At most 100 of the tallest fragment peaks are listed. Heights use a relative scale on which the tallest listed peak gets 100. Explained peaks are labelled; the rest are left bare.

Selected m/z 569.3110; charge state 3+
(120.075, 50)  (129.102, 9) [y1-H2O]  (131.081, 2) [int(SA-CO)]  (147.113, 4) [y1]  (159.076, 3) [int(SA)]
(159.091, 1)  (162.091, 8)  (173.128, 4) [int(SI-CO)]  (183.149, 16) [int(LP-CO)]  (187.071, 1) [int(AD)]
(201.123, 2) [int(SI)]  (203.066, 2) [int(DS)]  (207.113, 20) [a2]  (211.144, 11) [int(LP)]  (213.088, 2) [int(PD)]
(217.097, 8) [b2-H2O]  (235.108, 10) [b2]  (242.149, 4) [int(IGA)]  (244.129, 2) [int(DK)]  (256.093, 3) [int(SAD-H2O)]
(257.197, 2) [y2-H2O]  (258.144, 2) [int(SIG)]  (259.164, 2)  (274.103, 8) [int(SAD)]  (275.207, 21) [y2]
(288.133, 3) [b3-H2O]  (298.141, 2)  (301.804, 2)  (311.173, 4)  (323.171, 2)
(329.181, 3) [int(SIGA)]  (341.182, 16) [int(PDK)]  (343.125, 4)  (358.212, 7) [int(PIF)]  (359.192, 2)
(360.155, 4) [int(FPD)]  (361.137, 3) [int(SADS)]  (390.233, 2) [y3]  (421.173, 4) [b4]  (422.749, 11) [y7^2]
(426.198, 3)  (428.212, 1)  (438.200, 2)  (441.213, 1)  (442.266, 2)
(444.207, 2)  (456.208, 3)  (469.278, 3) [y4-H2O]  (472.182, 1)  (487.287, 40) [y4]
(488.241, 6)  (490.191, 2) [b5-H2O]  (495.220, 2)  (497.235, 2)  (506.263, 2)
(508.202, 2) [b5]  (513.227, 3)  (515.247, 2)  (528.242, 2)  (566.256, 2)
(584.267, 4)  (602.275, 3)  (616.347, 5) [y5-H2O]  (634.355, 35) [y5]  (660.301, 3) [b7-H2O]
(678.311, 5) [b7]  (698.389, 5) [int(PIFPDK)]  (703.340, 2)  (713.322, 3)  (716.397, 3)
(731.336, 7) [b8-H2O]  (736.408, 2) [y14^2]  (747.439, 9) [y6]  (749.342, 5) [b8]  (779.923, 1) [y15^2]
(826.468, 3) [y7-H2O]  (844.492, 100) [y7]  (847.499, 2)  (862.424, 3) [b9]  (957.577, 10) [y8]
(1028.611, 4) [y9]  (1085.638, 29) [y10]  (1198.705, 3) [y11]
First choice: FSADSIGALPIFPDKK (confidence 0.99)
Error: +1.5 ppm
Share of listed intensity explained: 78%
Precursor neutral mass: 1704.911 Da
Order taken from the database: A3-D4

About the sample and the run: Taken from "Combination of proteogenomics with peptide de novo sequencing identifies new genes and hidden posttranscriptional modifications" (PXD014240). Source organism: Sordaria macrospora. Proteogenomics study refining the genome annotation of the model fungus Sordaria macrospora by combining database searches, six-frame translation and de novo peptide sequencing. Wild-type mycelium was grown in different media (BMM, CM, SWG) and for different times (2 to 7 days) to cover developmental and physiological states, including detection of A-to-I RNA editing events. Conditions of this sample: strain: R19027 (wild type); genotype: wild type; genome: PRJNA391581; material: mycelium; time: 7 days; medium: BMM liquid medium; method: trypsin digestion, pH 8. Enzymatic digestion was performed using trypsin.